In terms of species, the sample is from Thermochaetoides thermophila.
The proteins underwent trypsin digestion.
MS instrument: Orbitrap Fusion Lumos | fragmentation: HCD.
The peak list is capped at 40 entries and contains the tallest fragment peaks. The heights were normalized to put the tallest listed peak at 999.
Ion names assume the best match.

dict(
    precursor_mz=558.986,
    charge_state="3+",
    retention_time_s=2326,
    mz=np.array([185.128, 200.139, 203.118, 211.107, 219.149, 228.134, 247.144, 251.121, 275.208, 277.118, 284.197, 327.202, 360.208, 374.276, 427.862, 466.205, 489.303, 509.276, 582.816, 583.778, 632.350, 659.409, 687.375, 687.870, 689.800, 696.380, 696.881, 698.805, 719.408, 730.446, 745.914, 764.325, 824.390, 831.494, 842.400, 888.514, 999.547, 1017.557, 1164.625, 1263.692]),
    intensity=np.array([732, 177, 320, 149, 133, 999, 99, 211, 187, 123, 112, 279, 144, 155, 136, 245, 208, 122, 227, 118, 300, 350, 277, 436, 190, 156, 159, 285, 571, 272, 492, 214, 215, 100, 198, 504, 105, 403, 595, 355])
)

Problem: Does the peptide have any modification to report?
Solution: No, nothing to report.

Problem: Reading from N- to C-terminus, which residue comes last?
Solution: Lysine, written K.

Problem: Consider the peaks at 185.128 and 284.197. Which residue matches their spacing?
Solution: Gap 99.069: valine (V), residue mass 99.068.

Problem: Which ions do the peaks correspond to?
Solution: 275.21 -> y2+ +KK; 374.28 -> y3+ +V; 489.30 -> y4+ +D; 659.41 -> y6+ +GI; 730.45 -> y7+ +A; 831.49 -> y8+ +T; 888.51 -> y9+ +G; 1017.56 -> y10+ +E; 1164.63 -> y11+ +F; 582.82 -> y11++; 1263.69 -> y12+ +V; 632.35 -> y12++; 696.38 -> y13++ +Q; 745.91 -> y14++ +V; 185.13 -> b2+ +AI; 284.20 -> b3+ +V; 999.55 -> y10-H2O+; 687.38 -> y13-H2O++; 687.87 -> y13-NH3++; 200.14 -> VQ-CO internal; 219.15 -> VF-CO internal; 228.13 -> VQ internal; 247.14 -> VF internal; 277.12 -> FE internal; 327.20 -> VQV internal; 696.88 -> y13++ isotope

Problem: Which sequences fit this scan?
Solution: AIVQVFEGTAGIDVKK
Reliability: very high
Runners-up: none close